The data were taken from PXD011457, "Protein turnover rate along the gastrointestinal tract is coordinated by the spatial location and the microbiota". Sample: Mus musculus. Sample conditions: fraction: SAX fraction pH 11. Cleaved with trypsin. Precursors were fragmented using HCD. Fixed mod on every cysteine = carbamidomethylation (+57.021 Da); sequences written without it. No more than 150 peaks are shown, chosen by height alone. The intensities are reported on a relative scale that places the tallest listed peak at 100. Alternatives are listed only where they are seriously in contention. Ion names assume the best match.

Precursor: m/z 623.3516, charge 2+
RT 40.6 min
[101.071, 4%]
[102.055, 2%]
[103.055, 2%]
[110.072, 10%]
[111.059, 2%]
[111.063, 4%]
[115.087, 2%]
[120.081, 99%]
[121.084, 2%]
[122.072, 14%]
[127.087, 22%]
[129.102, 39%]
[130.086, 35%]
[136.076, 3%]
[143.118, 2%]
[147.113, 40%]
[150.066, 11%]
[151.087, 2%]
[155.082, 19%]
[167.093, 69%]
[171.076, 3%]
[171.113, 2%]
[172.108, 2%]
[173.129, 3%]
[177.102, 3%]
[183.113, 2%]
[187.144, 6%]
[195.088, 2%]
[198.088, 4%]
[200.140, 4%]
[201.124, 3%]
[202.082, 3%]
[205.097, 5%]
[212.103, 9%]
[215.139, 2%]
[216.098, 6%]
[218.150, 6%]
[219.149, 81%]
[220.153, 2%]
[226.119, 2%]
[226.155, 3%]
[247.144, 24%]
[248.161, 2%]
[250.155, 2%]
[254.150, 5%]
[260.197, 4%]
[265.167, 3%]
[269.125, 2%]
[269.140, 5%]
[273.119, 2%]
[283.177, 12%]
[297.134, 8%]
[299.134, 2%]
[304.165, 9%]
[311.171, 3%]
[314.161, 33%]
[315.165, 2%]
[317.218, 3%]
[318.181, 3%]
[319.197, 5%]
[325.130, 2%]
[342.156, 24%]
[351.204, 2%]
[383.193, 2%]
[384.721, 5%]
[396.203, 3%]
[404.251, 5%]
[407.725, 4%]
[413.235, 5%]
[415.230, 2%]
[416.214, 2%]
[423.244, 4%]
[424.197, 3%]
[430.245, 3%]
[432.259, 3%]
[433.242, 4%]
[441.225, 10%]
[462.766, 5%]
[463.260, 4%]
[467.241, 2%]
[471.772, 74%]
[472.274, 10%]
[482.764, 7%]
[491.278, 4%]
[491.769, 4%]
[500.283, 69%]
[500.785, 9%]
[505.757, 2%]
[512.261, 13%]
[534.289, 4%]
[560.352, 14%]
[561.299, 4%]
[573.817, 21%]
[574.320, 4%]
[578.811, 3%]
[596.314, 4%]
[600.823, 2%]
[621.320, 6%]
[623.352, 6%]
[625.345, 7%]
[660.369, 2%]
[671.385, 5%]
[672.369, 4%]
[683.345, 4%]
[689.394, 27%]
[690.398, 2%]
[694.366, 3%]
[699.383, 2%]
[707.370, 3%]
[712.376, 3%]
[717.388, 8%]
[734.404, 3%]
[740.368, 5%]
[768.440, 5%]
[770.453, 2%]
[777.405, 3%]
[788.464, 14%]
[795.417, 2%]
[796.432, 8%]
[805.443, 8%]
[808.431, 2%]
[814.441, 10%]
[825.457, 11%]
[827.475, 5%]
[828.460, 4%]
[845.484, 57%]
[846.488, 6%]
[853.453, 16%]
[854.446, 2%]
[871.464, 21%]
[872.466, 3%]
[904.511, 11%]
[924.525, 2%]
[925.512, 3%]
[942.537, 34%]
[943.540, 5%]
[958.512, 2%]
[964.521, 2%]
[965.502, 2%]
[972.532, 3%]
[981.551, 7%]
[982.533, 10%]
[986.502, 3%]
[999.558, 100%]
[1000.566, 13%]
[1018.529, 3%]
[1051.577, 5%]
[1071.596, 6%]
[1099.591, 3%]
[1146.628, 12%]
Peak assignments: 147.11 -> y1 +K | 260.20 -> y2 +L | 317.22 -> y3 +G | 404.25 -> y4 +S | 560.35 -> y5 +R | 689.39 -> y6 +E | 788.46 -> y7 +V | 845.48 -> y8 +G | 423.24 -> y8 2+ | 942.54 -> y9 +P | 471.77 -> y9 2+ | 999.56 -> y10 +G | 500.28 -> y10 2+ | 1146.63 -> y11 +F | 573.82 -> y11 2+ | 247.14 -> b2 +VF | 304.17 -> b3 +G | 986.50 -> b10 | 1099.59 -> b11 +L | 129.10 -> y1-H2O | 130.09 -> y1-NH3 | 671.39 -> y6-H2O | 672.37 -> y6-NH3 | 770.45 -> y7-H2O | 827.48 -> y8-H2O | 828.46 -> y8-NH3 | 924.53 -> y9-H2O | 925.51 -> y9-NH3 | 462.77 -> y9-H2O 2+ | 463.26 -> y9-NH3 2+ | 981.55 -> y10-H2O | 982.53 -> y10-NH3 | 491.28 -> y10-H2O 2+ | 491.77 -> y10-NH3 2+ | 219.15 -> a2 | 958.51 -> a10 | 1071.60 -> a11 | 623.35 -> precursor 2+ | 127.09 -> internal-GP-CO | 143.12 -> internal-GL-CO | 155.08 -> internal-GP | 171.11 -> internal-GL | 177.10 -> internal-FG-CO | 205.10 -> internal-FG | 212.10 -> internal-GPG | 254.15 -> internal-PGV | 311.17 -> internal-GPGV | 383.19 -> internal-PGVE | 102.06 -> Imm-E | 120.08 -> Imm-F | 121.08 -> Imm-F iso1 | 220.15 -> a2 iso1 | 472.27 -> y9 2+ iso1 | 500.79 -> y10 2+ iso1 | 574.32 -> y11 2+ iso1 | 690.40 -> y6 iso1 | 846.49 -> y8 iso1 | 943.54 -> y9 iso1 | 1000.57 -> y10 iso1
Top candidate: VFGPGVERSGLK [0.99]
Modifications: none; Chemical formula: C56H92N16O16; Bonds covered: 11 of 11; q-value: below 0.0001; Source protein: Filamin-B (Flnb, Q80X90); Location: 747-758; Species: Mus musculus; Observed mass: 1244.689 Da; Order not fixed by the main ion series: none